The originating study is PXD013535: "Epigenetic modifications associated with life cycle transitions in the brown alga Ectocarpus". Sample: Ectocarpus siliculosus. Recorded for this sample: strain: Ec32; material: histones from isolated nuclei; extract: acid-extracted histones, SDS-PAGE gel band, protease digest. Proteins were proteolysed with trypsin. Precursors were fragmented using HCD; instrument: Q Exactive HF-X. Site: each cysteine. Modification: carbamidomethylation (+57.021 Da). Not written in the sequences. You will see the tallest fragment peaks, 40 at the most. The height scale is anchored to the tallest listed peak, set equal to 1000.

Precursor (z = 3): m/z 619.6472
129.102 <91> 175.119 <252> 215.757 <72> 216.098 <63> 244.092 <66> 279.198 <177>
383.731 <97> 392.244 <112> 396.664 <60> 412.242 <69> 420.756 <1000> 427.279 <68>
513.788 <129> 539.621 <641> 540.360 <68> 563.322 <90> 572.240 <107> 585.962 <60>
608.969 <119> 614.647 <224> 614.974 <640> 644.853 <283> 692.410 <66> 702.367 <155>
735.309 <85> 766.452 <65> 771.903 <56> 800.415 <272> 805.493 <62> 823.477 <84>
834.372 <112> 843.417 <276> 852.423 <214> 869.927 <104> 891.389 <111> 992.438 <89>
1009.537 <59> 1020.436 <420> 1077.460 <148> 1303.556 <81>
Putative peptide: KSEDM(ox)NAM(ox)IIQAAFKK
Probability correct: 60%
Lower-ranked matches: other (40%)
Measured neutral mass: 1855.920 Da
Fragment annotation:
mz,ion
129.102,y1-H2O
396.664,b7(2+)
692.410,y6
805.493,y7